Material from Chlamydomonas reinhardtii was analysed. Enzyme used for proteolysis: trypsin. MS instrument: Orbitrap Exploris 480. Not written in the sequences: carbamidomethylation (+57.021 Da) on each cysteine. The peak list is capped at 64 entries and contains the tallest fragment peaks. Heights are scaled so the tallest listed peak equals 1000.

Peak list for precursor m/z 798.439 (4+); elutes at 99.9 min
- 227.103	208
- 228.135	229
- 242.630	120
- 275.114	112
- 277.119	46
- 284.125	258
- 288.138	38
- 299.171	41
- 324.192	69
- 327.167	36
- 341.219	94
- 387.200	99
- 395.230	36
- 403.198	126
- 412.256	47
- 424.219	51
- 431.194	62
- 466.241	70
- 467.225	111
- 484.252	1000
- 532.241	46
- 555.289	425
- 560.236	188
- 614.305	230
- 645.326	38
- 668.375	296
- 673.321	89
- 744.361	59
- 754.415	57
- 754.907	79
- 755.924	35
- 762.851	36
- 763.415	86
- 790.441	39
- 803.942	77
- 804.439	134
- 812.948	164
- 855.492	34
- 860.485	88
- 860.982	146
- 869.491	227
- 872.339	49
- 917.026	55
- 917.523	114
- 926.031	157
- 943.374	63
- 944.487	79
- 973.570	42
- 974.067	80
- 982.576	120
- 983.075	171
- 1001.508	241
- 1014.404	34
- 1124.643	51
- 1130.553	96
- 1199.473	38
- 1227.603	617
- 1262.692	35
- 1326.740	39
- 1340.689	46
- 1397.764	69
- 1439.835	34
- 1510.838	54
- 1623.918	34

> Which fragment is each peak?
y3	387.20
y4	484.25
y4 2+	242.63
y5	555.29
y6	668.38
y8	944.49
y9	1001.51
y10	1130.55
y11	1227.60
y11 2+	614.31
y12	1340.69
b2	228.14
b3	341.22
b4	412.26
b11	1124.64
b15 2+	763.42
b16 2+	812.95
b17 2+	869.49
b18 2+	926.03
b19 2+	982.58
y4-H2O	466.24
y4-NH3	467.23
b3-NH3	324.19
b4-NH3	395.23
b15-H2O 2+	754.42
b15-NH3 2+	754.91
b16-H2O 2+	803.94
b16-NH3 2+	804.44
b17-H2O 2+	860.49
b17-NH3 2+	860.98
b18-H2O 2+	917.03
b18-NH3 2+	917.52
b19-H2O 2+	973.57
b19-NH3 2+	974.07
PE internal	227.10
FE internal	277.12
PEG internal	284.13
VGM internal	288.14
LAN internal	299.17
PEGF internal	431.19
PEGFE internal	560.24
PEGFEL internal	673.32
b19 2+ M+1	983.08

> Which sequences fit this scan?
QVLANGKKGDLNVGMVLILPEGFELAPPDR (99%)

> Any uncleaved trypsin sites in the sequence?
The missed-cleavage count is 2, with no cut after K7 and K8.

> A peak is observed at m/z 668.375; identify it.
m/z 668.375 represents y6, namely the last 6 residues (LAPPDR), charge 1+.

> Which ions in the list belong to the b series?
b2, b3, b4, b11, b15, b16, b17, b18 and b19.

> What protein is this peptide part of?
Cytochrome f (petA, P23577), residues 90 to 119.